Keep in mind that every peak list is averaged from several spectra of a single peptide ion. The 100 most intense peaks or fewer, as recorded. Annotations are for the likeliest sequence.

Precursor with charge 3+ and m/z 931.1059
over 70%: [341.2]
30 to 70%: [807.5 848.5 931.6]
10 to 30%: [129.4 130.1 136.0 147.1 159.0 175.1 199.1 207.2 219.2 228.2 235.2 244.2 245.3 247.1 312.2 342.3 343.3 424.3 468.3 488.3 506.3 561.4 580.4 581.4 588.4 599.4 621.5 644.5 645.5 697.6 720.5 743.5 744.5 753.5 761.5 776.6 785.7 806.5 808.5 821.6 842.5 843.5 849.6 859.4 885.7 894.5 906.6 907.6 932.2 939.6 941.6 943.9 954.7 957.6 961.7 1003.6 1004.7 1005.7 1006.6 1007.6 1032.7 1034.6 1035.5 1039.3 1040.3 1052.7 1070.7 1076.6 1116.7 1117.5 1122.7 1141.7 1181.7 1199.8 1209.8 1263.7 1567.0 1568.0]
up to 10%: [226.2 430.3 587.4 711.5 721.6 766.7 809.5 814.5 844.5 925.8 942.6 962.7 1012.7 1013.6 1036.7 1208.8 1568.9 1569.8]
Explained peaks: 147.1 y1 +K, 244.2 y2 +P, 341.2 y3 +P, 488.3 y4 +M(ox), 587.4 y5 +V, 644.5 y6 +G, 807.5 y7 +Y, 906.6 y8 +V, 1005.7 y9 +V, 1076.6 y10 +A, 506.3 b5, 621.5 b6 +D, 848.5 b8 +VQ, 1034.6 b9 +W, 561.4 b10^2 +S, 1006.6 a9, 711.5 b14-H2O^2 or y13-H2O^2, 159.0 imm W, 849.6 b8+i, 907.6 y8+i
Likeliest peptide: DGPVHDVQWSSSGSEFAVVYGVM(ox)PPK
Confidence: 99%
Mods: oxidation on M23 | Share of listed intensity explained: 29% | Bond coverage: 15 of 25

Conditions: The sample analysed here came from Zea mays. Method used for fragmentation: HCD. Expect fragment mass errors of up to 0.5 m/z.